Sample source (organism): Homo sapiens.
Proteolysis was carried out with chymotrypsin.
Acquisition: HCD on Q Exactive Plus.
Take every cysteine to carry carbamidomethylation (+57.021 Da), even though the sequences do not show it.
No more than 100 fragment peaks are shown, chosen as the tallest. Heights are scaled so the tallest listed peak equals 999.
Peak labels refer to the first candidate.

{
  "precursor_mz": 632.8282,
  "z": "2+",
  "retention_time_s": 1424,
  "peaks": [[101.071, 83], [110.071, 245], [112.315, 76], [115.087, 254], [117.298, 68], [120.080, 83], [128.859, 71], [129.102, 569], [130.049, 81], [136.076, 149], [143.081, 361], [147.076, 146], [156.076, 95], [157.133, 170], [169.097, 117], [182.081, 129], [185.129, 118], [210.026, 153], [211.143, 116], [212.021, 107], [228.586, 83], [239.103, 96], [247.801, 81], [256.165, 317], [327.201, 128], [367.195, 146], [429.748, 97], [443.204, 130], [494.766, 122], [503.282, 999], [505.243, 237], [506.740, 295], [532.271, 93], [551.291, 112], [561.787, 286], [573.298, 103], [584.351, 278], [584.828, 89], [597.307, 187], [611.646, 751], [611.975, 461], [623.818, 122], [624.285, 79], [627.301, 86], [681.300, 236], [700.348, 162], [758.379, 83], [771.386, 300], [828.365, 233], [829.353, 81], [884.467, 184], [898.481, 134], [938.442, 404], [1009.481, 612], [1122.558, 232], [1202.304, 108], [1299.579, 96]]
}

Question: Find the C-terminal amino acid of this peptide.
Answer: Y, that is, tyrosine.

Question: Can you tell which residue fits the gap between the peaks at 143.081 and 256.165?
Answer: Spacing 113.084 -> leucine or isoleucine (L/I), residue mass 113.084.

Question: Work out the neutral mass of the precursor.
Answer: 1263.642 Da, where the mass equals 2 times (m/z − 1.00728).

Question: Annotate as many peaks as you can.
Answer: 182.081 is y1; 239.103 is y2; 367.195 is y3; 681.300 is y6; 938.442 is y8; 1009.481 is y9; 505.243 is y9(2+); 1122.558 is y10; 561.787 is y10(2+); 597.307 is y11(2+); 143.081 is b2; 256.165 is b3; 327.201 is b4; 584.351 is b6; 115.087 is a2; 623.818 is parent-H2O(2+); 443.204 is internal PGCK; 136.076 is Y immonium

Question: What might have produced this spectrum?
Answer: AALATRPGCKGY
Estimated confidence: 99%

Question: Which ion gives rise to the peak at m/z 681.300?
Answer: It is y6 at m/z 681.300: the last 6 residues (PGCKGY), charge 1+.